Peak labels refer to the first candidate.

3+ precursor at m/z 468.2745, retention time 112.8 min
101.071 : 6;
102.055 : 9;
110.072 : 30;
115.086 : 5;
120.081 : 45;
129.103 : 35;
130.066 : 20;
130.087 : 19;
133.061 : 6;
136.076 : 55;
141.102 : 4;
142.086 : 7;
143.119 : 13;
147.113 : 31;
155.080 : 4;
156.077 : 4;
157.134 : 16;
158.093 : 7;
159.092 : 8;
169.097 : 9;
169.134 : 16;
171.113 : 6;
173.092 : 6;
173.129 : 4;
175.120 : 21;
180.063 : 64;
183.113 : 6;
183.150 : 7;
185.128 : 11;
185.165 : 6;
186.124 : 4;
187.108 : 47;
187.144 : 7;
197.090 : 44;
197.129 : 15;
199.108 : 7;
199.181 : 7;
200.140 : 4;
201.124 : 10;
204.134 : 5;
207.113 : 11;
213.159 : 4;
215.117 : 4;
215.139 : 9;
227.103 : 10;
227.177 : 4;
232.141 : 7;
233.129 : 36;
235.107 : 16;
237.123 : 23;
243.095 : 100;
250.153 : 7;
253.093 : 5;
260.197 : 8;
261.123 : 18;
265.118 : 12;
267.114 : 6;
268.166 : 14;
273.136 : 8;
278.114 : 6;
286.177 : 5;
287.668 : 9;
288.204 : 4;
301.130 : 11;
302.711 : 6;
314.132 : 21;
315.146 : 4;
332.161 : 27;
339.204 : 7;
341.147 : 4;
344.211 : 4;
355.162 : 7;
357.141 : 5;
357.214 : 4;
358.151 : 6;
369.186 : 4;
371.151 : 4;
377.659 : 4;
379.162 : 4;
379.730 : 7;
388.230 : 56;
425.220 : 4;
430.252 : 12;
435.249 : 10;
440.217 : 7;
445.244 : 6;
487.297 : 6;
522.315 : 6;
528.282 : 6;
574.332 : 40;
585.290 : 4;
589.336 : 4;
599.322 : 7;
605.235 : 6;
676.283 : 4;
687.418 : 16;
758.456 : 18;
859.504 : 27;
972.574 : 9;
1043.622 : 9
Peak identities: 175.120 is y_1 +R | 232.141 is y_2 +G | 388.230 is y_4 +GV | 574.332 is y_5 +K(cm) | 287.668 is y_5(2+) | 687.418 is y_6 +I | 344.211 is y_6(2+) | 758.456 is y_7 +A | 379.730 is y_7(2+) | 859.504 is y_8 +T | 430.252 is y_8(2+) | 972.574 is y_9 +L | 1043.622 is y_10 +A | 522.315 is y_10(2+) | 435.249 is y_12(3+) +PY | 197.129 is b_2 +VP | 158.093 is y_1-17 | 215.117 is y_2-17 | 169.134 is a_2 | 268.166 is int ALT-18 | 286.177 is int ALT | 332.161 is int PYA | 357.214 is int IK(cm)G | 445.244 is int PYAL | 136.076 is immonium Y
Putative peptide: VPYALTAIK(cm)GVGR
Probability: 75%
Lower-ranked matches: none found

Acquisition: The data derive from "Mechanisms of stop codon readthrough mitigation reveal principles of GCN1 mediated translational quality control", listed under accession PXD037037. Species in the dataset: Caenorhabditis elegans and Homo sapiens. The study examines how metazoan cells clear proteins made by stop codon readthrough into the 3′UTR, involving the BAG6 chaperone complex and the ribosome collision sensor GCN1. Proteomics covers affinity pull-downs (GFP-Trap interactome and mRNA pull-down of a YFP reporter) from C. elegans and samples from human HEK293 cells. Enzyme: trypsin. Data were collected with HCD fragmentation on Q Exactive HF.